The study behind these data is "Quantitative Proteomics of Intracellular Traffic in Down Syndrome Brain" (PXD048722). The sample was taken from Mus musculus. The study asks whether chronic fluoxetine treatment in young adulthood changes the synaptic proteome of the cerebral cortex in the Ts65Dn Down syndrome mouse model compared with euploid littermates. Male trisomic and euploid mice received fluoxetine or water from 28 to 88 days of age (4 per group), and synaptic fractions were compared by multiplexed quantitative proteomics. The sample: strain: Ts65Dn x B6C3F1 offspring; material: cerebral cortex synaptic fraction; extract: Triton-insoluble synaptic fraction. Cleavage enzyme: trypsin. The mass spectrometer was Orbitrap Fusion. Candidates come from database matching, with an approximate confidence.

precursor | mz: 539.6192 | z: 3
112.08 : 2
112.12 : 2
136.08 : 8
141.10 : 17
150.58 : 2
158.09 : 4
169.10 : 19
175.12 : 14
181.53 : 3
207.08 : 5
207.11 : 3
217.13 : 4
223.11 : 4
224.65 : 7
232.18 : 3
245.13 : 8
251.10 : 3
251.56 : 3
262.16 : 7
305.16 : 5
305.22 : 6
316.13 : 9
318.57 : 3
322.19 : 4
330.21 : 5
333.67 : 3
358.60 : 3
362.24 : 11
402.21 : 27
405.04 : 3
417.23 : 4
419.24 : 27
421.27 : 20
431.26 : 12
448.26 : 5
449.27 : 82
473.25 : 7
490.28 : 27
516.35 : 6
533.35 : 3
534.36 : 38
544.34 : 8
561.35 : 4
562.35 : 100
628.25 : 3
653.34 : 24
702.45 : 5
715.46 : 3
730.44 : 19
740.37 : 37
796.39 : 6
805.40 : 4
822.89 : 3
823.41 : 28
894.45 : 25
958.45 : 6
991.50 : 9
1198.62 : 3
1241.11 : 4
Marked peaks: {"175.12": "y1 +R", "322.19": "y2 +F", "419.24": "y3 +P", "490.28": "y4 +A", "653.34": "y5 +Y", "740.37": "y6 +S", "958.45": "y8 +AM[+15.9949]", "362.24": "b1 +[+304.2071]-G", "449.27": "b2 +S", "562.35": "b3 +I", "730.44": "b5 +PA", "1198.62": "b9", "158.09": "y1-NH3", "305.16": "y2-NH3", "402.21": "y3-NH3", "473.25": "y4-NH3", "823.41": "y7-CH4SO", "894.45": "y8-CH4SO", "991.50": "y9-CH4SO", "431.26": "b2-H2O", "544.34": "b3-H2O", "421.27": "a2", "534.36": "a3", "702.45": "a5", "141.10": "int(PA-CO)", "169.10": "int(PA)", "217.13": "int(PF-CO)", "223.11": "int(SY-CO)", "245.13": "int(PF)", "251.10": "int(SY)", "316.13": "int(PAM[+15.9949])", "136.08": "imm Y", "305.22": "intact tag"}
Peptide: [+304.2071]-GSIPAM[+15.9949]SYAPFR 99%
Elemental formula: C67[13C]7H114N16[15N]2O20S
Mass error: +0.3 ppm
Matched intensity: 86%
Bond coverage: 11 of 11
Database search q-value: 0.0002
Protein: Ras/Rap GTPase-activating protein SynGAP (Syngap1, F6SEU4)
Protein positions: 11-22
Taxon: Mus musculus
Observed mass: 1615.836 Da
Stretches of unproven order: none